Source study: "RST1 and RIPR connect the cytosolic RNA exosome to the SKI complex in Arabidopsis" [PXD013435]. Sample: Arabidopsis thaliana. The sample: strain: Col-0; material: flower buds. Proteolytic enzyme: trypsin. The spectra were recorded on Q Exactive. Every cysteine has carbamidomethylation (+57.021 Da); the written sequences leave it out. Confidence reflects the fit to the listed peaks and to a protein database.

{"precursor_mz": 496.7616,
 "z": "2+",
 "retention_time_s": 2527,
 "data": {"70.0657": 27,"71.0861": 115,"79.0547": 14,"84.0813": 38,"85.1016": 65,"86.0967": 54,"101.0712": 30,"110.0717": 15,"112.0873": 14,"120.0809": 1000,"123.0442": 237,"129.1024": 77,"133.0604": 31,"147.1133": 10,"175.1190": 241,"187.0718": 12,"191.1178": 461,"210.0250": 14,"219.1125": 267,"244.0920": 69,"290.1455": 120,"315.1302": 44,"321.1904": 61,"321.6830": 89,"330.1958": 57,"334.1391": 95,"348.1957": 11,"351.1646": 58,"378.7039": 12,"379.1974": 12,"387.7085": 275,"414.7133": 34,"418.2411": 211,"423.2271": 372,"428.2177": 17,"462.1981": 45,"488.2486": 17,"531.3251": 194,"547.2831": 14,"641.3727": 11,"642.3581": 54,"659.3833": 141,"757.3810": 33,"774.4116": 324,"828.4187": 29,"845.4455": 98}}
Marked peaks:
* 175.12 = y(1) +R
* 290.15 = y(2) +D
* 418.24 = y(3) +K
* 531.33 = y(4) +L
* 659.38 = y(5) +Q
* 330.20 = y(5)^2
* 774.41 = y(6) +D
* 387.71 = y(6)^2
* 845.45 = y(7) +A
* 423.23 = y(7)^2
* 219.11 = b(2) +FA
* 334.14 = b(3) +D
* 462.20 = b(4) +Q
* 641.37 = y(5)-18
* 642.36 = y(5)-17
* 321.19 = y(5)-18^2
* 321.68 = y(5)-17^2
* 757.38 = y(6)-17
* 378.70 = y(6)-18^2
* 379.20 = y(6)-17^2
* 828.42 = y(7)-17
* 414.71 = y(7)-17^2
* 191.12 = a(2)
* 488.25 = p-17^2
* 187.07 = int AD
* 244.09 = int DQ
* 315.13 = int ADQ
* 84.08 = imm(K-17)
* 86.10 = imm(L/I)
* 101.07 = imm(Q)
* 112.09 = imm(R-17)
* 120.08 = imm(F)
Proposed sequence: FADQLKDR (0.99)
Molecular formula: C43H69N13O14
Precursor error: -0.0 ppm
Cleavages seen: 7 of 7
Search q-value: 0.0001
Neutral mass: 991.509 Da
Residues the ladder does not order: none